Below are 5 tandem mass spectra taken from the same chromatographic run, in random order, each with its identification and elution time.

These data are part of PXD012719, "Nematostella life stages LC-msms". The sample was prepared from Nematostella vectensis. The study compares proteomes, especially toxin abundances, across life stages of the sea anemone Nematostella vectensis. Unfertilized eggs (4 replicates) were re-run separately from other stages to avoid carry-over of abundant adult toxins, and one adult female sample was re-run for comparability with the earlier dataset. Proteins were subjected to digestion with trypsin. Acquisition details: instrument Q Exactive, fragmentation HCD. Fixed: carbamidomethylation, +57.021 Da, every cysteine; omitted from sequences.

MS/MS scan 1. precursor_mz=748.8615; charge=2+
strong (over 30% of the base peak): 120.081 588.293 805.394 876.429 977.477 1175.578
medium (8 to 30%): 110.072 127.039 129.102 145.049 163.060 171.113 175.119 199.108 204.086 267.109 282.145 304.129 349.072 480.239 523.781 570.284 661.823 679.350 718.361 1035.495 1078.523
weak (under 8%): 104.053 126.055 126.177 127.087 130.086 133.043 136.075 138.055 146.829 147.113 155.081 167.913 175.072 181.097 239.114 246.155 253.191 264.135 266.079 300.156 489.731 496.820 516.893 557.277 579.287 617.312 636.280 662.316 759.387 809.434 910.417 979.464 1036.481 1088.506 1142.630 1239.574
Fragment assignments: 175.119 y1 | 246.155 y2 | 617.312 y5 | 718.361 y6 | 805.394 y7 | 876.429 y8 | 977.477 y9 | 1078.523 y10 | 1175.578 y11 | 588.293 y11²⁺ | 661.823 y12²⁺ | 175.072 b2 | 480.239 y9-H2O²⁺ | 579.287 y11-H2O²⁺ | 304.129 b3-H2O | 171.113 PT-CO internal | 181.097 PT-H2O internal | 199.108 PT internal | 282.145 PTT-H2O internal | 300.156 PTT internal | 120.081 imm(F)
Proposed peptide: SSFPTTASTNAWAR (confidence 99%)
Elution time: 72.9 minutes

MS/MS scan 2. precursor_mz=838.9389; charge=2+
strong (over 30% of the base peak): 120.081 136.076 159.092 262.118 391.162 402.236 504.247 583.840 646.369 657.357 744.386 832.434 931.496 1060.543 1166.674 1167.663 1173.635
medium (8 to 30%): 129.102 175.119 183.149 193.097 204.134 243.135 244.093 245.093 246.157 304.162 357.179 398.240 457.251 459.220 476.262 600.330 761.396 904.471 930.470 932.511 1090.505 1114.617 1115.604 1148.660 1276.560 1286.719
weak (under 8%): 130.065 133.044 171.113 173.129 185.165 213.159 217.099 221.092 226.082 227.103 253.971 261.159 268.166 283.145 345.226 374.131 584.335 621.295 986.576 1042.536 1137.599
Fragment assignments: 175.119 y1 | 246.157 y2 | 345.226 y3 | 476.262 y4 | 646.369 y6 | 761.396 y7 | 832.434 y8 | 931.496 y9 | 1060.543 y10 | 1173.635 y11 | 1286.719 y12 | 262.118 b2 | 391.162 b3 | 504.247 b4 | 457.251 y9-H2O²⁺ | 1042.536 y10-H2O | 245.093 b2-NH3 | 374.131 b3-NH3 | 171.113 VA internal | 226.082 NE-H2O internal | 243.135 EI internal | 244.093 NE internal | 357.179 NEI internal | 120.081 imm(F)
Proposed peptide: FNEILEVADGIMVAR (confidence 99%)
Elution time: 127.7 minutes

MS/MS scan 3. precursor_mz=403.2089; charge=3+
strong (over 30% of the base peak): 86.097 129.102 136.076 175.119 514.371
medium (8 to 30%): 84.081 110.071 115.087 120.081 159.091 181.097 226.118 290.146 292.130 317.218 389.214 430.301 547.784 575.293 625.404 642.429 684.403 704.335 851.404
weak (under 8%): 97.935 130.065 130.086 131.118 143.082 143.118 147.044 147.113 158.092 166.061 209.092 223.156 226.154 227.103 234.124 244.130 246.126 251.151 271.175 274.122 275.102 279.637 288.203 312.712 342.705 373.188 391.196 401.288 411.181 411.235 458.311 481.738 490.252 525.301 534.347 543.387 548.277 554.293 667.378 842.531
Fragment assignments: 175.119 y1 | 290.146 y2 | 389.214 y3 | 575.293 y4 | 704.335 y5 | 851.404 y6 | 490.252 y7²⁺ | 158.092 y1-NH3 | 279.637 y4-NH3²⁺ | 481.738 y7-NH3²⁺ | 244.130 b4-NH3²⁺ | 391.196 DKF internal | 84.081 imm(K-NH3) | 86.097 imm(L/I) | 120.081 imm(F) | 159.091 imm(W)
Proposed peptide: LDKFEWVDR (confidence 99%)
Likely also present: AAPKDAIILGLK [z=3] - 143.082 b2 | 147.113 y1 | 317.218 y3 | 430.301 y4 | 543.387 y5 | 554.293 b6 | 667.378 b7 | 842.531 y8
Elution time: 70.5 minutes

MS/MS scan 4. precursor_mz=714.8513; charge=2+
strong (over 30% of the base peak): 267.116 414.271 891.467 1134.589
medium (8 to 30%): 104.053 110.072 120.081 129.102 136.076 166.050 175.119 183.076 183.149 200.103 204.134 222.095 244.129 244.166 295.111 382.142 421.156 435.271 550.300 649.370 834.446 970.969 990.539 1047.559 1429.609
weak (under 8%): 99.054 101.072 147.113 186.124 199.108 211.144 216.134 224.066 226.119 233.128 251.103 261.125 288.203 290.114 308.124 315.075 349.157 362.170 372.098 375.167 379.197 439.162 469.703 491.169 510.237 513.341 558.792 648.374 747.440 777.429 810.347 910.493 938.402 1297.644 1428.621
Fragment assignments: 175.119 y1 | 288.203 y2 | 435.271 y3 | 550.300 y4 | 649.370 y5 | 777.429 y6 | 834.446 y7 | 891.467 y8 | 990.539 y9 | 1047.559 y10 | 1134.589 y11 | 1297.644 y12 | 295.111 b2 | 382.142 b3 | 439.162 b4 | 558.792 y11-H2O²⁺ | 421.156 b4-H2O | 267.116 a2 | 226.119 SGV-H2O internal | 244.129 SGV internal | 251.103 YS internal | 290.114 YSG-H2O internal | 308.124 YSG internal | 362.170 VDF internal | 101.072 imm(Q) | 104.053 imm(M) | 120.081 imm(F) | 136.076 imm(Y)
Proposed peptide: MYSGVGGQVDFLR (confidence 99%)
Elution time: 91.1 minutes

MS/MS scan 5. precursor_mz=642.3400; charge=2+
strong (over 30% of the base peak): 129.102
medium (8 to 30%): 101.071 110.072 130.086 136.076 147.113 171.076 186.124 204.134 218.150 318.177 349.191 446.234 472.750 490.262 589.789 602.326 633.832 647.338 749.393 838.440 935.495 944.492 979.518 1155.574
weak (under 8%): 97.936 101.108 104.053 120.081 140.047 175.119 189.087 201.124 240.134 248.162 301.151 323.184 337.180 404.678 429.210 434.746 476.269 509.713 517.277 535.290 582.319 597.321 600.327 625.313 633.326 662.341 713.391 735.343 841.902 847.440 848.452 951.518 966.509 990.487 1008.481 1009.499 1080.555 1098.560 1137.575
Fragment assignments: 147.113 y1 | 204.134 y2 | 318.177 y3 | 446.234 y4 | 602.326 y6 | 749.393 y7 | 848.452 y8 | 935.495 y9 | 1098.560 y10 | 1155.574 y11 | 186.124 b2 | 349.191 b3 | 535.290 b5 | 838.440 b8 | 966.509 b9 | 1080.555 b10 | 1137.575 b11 | 129.102 y1-H2O | 130.086 y1-NH3 | 301.151 y3-NH3 | 429.210 y4-NH3 | 517.277 b5-H2O | 101.108 a1 | 633.326 prec-H2O²⁺ | 633.832 prec-NH3²⁺ | 101.071 imm(Q) | 120.081 imm(F) | 136.076 imm(Y)
Proposed peptide: KGYSVFGVQNGK (confidence 99%)
Elution time: 53.3 minutes